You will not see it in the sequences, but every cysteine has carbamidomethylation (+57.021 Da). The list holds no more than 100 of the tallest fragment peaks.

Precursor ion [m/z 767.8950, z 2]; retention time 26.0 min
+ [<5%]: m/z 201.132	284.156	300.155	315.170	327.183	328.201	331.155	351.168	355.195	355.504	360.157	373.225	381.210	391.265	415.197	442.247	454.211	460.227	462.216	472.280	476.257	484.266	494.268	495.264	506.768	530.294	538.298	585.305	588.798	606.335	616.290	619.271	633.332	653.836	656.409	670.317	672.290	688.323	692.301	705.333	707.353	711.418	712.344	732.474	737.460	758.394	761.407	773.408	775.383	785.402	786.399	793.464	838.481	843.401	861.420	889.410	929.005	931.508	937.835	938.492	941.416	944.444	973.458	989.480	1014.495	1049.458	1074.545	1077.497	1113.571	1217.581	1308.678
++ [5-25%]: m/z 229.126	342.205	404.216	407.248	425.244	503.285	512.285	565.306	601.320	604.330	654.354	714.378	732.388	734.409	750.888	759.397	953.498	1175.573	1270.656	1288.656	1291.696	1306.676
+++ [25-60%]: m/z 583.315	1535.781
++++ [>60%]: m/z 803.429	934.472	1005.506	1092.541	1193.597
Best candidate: EVITSAMAQTVAEGK
P(correct): 99%
Not ruled out: -
Precursor error: +3.0 ppm | Cleavages seen: 10 of 14 | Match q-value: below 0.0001 | Observed mass: 1533.775 Da | Residues the ladder does not order: E1-V2, A12-K15
Labelled peaks: 300.155 -> int VAE; 315.170 -> y3-H2O; 342.205 -> b3; 404.216 -> y4; 425.244 -> b4-H2O; 503.285 -> y5; 583.315 -> b6-H2O; 601.320 -> b6; 604.330 -> y6; 653.836 -> y13^2; 714.378 -> y7-H2O; 732.388 -> y7; 785.402 -> b8-H2O; 786.399 -> y8-NH3; 803.429 -> y8; 934.472 -> y9; 1005.506 -> y10; 1014.495 -> b10-H2O; 1074.545 -> y11-H2O; 1092.541 -> y11; 1113.571 -> b11-H2O; 1175.573 -> y12-H2O; 1193.597 -> y12; 1288.656 -> y13-H2O; 1306.676 -> y13

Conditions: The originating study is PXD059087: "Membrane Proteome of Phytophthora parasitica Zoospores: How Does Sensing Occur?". The sample was taken from Phytophthora nicotianae. Experimental condition: material: zoospore flagella membrane fraction; time: zoospore stage; medium: V8 liquid medium, then 2% water agar for 7 days, zoospores released in water; extract: membrane-enriched (Mem-PER), SDS-PAGE gel band in-gel tryptic digest. The peptides come from proteins digested with trypsin. Which instrument? timsTOF Pro.